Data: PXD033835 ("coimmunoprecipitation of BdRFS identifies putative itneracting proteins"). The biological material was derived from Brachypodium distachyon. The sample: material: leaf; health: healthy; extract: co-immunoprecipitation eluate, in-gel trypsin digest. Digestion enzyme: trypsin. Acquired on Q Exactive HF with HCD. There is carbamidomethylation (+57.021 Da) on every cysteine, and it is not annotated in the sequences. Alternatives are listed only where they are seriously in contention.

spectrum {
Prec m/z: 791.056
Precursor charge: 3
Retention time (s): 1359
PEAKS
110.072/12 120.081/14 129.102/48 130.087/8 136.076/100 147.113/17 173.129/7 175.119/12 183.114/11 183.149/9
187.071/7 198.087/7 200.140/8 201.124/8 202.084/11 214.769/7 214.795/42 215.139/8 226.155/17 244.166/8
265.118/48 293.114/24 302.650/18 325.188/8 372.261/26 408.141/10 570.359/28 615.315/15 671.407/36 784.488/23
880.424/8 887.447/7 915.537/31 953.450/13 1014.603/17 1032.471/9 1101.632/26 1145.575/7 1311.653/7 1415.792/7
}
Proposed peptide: YEDNFDATSNLSVMITPTPKK, probability 99%
PTMs: none
Molecular formula: C104H163N25O36S
Bond coverage: 11 of 20
Protein: 23 kDa subunit of oxygen evolving system of photosystem II (LOC100827919, I1H3Y8)
Residues: 116-136
Labelled peaks: 120.081 Imm-F, 129.102 y1-H2O, 130.087 y1-NH3, 136.076 Imm-Y, 147.113 y1, 173.129 internal-LS-CO, 183.114 internal-LS-H2O, 187.071 internal-DA, 201.124 internal-LS, 202.084 internal-SN, 215.139 internal-IT, 226.155 internal-PK, 265.118 a2, 293.114 b2, 372.261 y3, 408.141 b3, 570.359 y5, 671.407 y6, 784.488 y7, 915.537 y8, 1014.603 y9, 1101.632 y10, 1415.792 y13